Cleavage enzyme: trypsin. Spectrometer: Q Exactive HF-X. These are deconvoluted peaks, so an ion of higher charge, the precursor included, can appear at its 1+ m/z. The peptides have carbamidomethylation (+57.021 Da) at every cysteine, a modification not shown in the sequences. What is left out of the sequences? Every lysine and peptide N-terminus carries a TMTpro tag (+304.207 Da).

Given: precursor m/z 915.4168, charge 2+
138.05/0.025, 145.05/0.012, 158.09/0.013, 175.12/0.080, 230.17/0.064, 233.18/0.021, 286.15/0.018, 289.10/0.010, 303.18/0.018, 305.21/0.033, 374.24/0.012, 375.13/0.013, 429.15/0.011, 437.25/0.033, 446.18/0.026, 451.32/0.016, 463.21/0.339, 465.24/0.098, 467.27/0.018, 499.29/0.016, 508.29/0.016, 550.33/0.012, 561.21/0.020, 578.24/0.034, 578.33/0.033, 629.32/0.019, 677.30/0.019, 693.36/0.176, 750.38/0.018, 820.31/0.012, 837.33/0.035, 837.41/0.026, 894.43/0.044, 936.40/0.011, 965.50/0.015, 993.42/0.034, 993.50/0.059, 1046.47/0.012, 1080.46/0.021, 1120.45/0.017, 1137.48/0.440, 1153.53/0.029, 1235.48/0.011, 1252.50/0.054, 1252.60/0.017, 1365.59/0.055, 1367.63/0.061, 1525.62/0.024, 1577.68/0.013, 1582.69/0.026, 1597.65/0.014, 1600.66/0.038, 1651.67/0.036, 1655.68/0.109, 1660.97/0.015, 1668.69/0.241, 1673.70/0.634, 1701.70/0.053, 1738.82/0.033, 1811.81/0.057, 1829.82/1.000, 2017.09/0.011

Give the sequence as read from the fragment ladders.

The precursor, m/z 915.4168 with charge state 2+, has neutral mass 1828.819 Da.

The y ions, taken from the C-terminus, build up from water plus a proton (19.018):
y1 175.12: +156.10 = R
y2 303.18: +128.06 = Q
y3 463.21: +160.03 = C(+57.02)
y4 578.24: +115.03 = D
y5 677.30: +99.06 = V
y6 837.33: +160.03 = C(+57.02)
y7 936.40: +99.07 = V
y8 993.42: +57.02 = G
y9 1080.46: +87.04 = S
y10 1137.48: +57.02 = G
y11 1252.50: +115.02 = D
y12 1365.59: +113.09 = L/I
Remaining mass between the last y ion and MH+: 464.24 = C(+57.02) with the terminal +304.21

In the b series, reading runs from the N-terminus and begins at a proton (1.007):
b1 465.24: +464.23 = C(+57.02) with the terminal +304.21
b2 578.33: +113.09 = L/I
b3 693.36: +115.03 = D
b4 750.38: +57.02 = G
b5 837.41: +87.03 = S
b6 894.43: +57.02 = G
b7 993.50: +99.07 = V
b8 1153.53: +160.03 = C(+57.02)
b9 1252.60: +99.07 = V
b10 1367.63: +115.03 = D
Difference between MH+ less water and the last b ion: 444.19 = residues not identified by this step

The peptide that matches is CLDGSGVCVDCQR, with a calculated mass of 1828.819 Da. Caveat: nothing in these steps tells L from I.

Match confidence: 0.99
Annotated peaks: {"158.09": "y1-NH3", "175.12": "y1", "286.15": "y2-NH3", "289.10": "CQ internal", "303.18": "y2", "305.21": "whole tag", "375.13": "CVD internal", "437.25": "a1", "446.18": "y3-NH3", "463.21": "y3", "465.24": "b1", "550.33": "a2", "561.21": "y4-NH3", "578.24": "y4", "578.33": "b2", "677.30": "y5", "693.36": "b3", "750.38": "b4", "820.31": "y6-NH3", "837.33": "y6", "837.41": "b5", "894.43": "b6", "936.40": "y7", "965.50": "a7", "993.42": "y8", "993.50": "b7", "1080.46": "y9", "1120.45": "y10-NH3", "1137.48": "y10", "1153.53": "b8", "1235.48": "y11-NH3", "1252.50": "y11", "1252.60": "b9", "1365.59": "y12", "1367.63": "b10", "1829.82": "precursor"}